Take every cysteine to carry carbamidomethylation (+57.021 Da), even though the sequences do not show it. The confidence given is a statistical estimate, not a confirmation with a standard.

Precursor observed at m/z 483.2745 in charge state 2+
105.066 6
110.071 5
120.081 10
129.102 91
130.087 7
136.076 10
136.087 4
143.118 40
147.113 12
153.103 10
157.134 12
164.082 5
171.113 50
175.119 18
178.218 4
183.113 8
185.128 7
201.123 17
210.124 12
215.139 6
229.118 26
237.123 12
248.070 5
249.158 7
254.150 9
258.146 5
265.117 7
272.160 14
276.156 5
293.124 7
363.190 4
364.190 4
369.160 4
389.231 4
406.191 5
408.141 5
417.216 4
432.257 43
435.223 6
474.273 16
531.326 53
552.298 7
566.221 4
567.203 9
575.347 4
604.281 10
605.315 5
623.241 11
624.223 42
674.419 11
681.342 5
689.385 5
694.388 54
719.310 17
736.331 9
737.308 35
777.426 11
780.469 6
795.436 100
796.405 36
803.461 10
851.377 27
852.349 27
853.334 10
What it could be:
  [Acetyl]-KTYVGSLR [fairly high]
PTMs: acetylation on the N-terminus | Formula: C43H72N12O13 | Monoisotopic mass: 964.5342 Da | Mass error: +0.3 ppm | Explained intensity: 46% | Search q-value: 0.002
Peaks accounted for: 175.119 (y1), 432.257 (y4), 531.326 (y5), 694.388 (y6), 795.436 (y7), 171.113 (b1), 272.160 (b2), 435.223 (b3), 777.426 (y7-H2O), 254.150 (b2-H2O), 417.216 (b3-H2O), 143.118 (a1), 474.273 (precursor-H2O^2), 183.113 (internal SL-H2O), 201.123 (internal SL), 237.123 (internal TY-CO), 258.146 (internal GSL), 265.117 (internal TY), 136.076 (Imm-Y)

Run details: Recorded for this sample: run type: standard; material: synthetic tryptic peptide pool. Setup: Orbitrap Fusion ETD, HCD. Origin: chemical peptide synthesis.